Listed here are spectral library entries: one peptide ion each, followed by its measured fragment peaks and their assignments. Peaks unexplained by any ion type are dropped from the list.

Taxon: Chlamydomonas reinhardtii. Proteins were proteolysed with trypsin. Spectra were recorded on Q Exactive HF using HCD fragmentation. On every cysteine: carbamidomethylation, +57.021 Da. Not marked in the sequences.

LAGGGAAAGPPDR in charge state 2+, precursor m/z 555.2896
143.082	434	int. AA
157.134	999	a2+
172.071	87	int. GGG
175.119	400	y1+
185.129	529	b2+
186.087	119	int. AGG
242.150	145	b3+
243.109	205	int. AGGG
427.234	84	b6+
467.227	145	y4-NH3+
484.251	331	y4+
541.272	670	y5+
612.310	521	y6+
683.346	519	y7+
754.387	153	y8+
811.407	175	y9+
868.426	183	y10+
925.448	967	y11+
996.484	299	y12+
Probability correct: 99%

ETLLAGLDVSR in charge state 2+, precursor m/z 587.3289
102.055	93	a1+
175.119	284	y1+
203.103	107	a2+
213.087	431	b2-H2O+
231.097	203	b2+
245.128	761	y2-NH3+
262.154	186	y2+
326.171	453	b3-H2O+
344.181	174	b3+
361.220	286	y3+
476.245	94	y4+
578.328	102	prec-H2O++
589.331	90	y5+
646.353	727	y6+
717.389	999	y7+
830.475	394	y8+
943.562	131	y9+
Probability correct: 99%

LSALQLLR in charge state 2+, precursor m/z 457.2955
101.072	113	immonium Q
112.088	70	immonium R-NH3
131.081	99	int. SA-CO
157.133	297	int. AL-CO
158.092	103	y1-NH3+
159.077	77	int. SA
173.128	633	a2+
175.119	456	y1+
183.113	530	b2-H2O+
185.128	143	int. AL
201.123	313	b2+
242.149	144	int. LQ
254.149	425	b3-H2O+
271.174	81	y2-NH3+
272.159	109	b3+
288.203	104	y2+
401.286	285	y3+
529.345	642	y4+
642.429	481	y5+
713.467	902	y6+
800.499	999	y7+
Probability correct: 99%

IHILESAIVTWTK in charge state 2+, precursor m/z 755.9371
110.072	207	immonium H
129.102	64	y1-H2O+
130.086	28	y1-NH3+
147.113	65	y1+
159.092	101	immonium W
199.181	17	int. IL-CO
215.139	70	int. LE-CO
223.155	248	a2+
227.177	16	int. IL
230.150	46	y2-H2O+
243.134	153	int. LE
248.160	109	y2+
251.150	999	b2+
272.159	22	int. SAI
346.224	51	b3-H2O+
364.234	411	b3+
401.203	31	int. LESA
434.240	83	y3+
477.316	27	b4+
493.277	26	int. HILE
535.287	148	y4+
606.361	27	b5+
634.356	72	y5+
699.392	68	y12++
746.418	31	b7-H2O+
747.435	48	y6+
764.431	40	b7+
818.476	23	y7+
877.513	38	b8+
905.512	70	y8+
1034.554	79	y9+
1129.632	16	y10-H2O+
1147.638	177	y10+
1260.721	144	y11+
Probability correct: 99%

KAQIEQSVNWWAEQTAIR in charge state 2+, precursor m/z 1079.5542
175.119	999	y1+
200.140	414	b2+
288.205	388	y2+
311.173	336	b3-NH3+
313.185	439	int. AQI
359.242	432	y3+
460.288	395	y4+
570.328	374	b5+
717.385	438	y6+
788.414	504	y7+
974.494	735	y8+
1071.026	500	prec-NH3++
1160.570	743	y9+
1274.609	997	y10+
1460.718	854	y12+
1588.755	852	y13+
1830.922	449	y15+
Probability correct: 99%